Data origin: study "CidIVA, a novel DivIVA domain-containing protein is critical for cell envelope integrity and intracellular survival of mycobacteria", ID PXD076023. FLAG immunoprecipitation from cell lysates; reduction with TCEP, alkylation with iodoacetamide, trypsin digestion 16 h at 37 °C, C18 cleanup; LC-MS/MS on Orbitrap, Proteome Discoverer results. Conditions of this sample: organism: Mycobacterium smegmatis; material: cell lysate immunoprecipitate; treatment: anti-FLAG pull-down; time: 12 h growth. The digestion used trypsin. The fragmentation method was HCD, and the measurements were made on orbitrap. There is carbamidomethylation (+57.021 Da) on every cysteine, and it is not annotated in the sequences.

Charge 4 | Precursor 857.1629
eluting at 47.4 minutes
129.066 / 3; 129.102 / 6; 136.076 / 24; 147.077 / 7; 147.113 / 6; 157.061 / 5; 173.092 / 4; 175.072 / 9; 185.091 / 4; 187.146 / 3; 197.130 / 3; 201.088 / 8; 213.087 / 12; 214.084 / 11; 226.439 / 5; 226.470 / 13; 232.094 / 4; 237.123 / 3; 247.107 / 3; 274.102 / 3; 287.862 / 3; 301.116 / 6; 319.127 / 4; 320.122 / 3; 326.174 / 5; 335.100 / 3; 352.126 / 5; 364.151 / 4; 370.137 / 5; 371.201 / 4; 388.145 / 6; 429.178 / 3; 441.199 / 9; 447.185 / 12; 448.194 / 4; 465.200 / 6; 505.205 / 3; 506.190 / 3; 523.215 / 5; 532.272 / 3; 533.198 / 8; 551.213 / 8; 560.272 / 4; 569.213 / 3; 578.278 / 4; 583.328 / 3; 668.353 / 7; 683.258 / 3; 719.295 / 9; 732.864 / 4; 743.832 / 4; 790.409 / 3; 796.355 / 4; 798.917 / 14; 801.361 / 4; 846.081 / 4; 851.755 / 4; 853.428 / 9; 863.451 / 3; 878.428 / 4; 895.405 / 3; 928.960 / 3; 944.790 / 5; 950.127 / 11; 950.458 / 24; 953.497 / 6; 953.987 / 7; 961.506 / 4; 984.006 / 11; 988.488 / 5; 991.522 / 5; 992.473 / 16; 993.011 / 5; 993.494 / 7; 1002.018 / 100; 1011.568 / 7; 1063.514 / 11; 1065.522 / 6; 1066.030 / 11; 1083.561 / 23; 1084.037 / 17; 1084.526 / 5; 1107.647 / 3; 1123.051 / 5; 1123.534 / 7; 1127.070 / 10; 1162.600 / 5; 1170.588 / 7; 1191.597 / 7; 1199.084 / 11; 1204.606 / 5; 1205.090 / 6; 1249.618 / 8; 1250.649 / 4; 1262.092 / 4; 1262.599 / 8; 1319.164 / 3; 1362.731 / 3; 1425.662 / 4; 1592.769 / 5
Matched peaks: 147.113 y1 | 371.201 y3 | 1162.600 y10 | 1249.618 y11 | 1362.731 y12 | 798.917 y14^2+ | 863.451 y15^2+ | 984.006 y18^2+ | 1065.522 y19^2+ | 1123.051 y20^2+ | 1204.606 y21^2+ | 1262.092 y22^2+ | 950.127 y25^3+ | 201.088 b2 | 364.151 b3 | 465.200 b4 | 578.278 b5 | 129.102 y1-H2O | 790.409 y14-NH3^2+ | 447.185 b4-H2O | 560.272 b5-H2O | 1123.534 b20-H2O^2+ | 173.092 a2 | 326.174 int LPD | 441.199 int PDLD | 136.076 Imm-Y | 950.458 y25^3+ isotope | 1066.030 y19^2+ isotope | 1262.599 y22^2+ isotope
What it could be:
* AEYTLPDLDYDYGALEPHISGQINELHHSK - almost certain
Molecular formula: C153H225N39O51; Matched intensity: 31%; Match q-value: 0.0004; Stretches of unproven order: A1-E2, P6-L8, G13-L15, P17-H18, G21-H27, H28-S29